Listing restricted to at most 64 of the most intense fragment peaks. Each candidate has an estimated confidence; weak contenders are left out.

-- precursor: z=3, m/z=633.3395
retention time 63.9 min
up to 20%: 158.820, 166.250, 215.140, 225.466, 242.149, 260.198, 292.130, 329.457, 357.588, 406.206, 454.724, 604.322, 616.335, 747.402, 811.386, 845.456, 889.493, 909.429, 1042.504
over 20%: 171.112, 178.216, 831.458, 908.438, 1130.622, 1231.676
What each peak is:
m/z 831.46: y8+
m/z 171.11: b2+
m/z 1130.62: y10+
m/z 1231.68: y11+
m/z 242.15: b3+
m/z 811.39: b15-NH3++
m/z 616.34: y11++
m/z 260.20: y2+
m/z 747.40: y13++
m/z 604.32: y5+
m/z 292.13: internal GAY
m/z 215.14: internal LT
Proposed peptides:
- LGAYYVTGK(gg)GGLTQDLK	99%
Elemental formula: C85H136N22O27 | Theoretical neutral mass: 1896.9945 Da | Explained intensity: 50% | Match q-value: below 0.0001 | Species: Homo sapiens | Measured neutral mass: 1896.997 Da | Order not fixed by the main ion series: L1-G2, Y5-V6, G8-K9, G10-L12, T13-D15, L16-K17

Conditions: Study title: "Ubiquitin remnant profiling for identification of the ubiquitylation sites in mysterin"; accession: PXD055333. The sample was taken from Homo sapiens. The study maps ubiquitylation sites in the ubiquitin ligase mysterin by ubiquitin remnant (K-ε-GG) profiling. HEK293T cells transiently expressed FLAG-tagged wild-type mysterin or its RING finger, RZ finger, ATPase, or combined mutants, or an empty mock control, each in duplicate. The sample: strain: HEK293T; material: cells; genotype: mysterin RZ finger mutant (H4509A) overexpression; extract: K-ε-GG ubiquitin remnant peptide enrichment. Enzymatic digestion was performed using trypsin. Instrument: Orbitrap Fusion Lumos (fragmentation by HCD).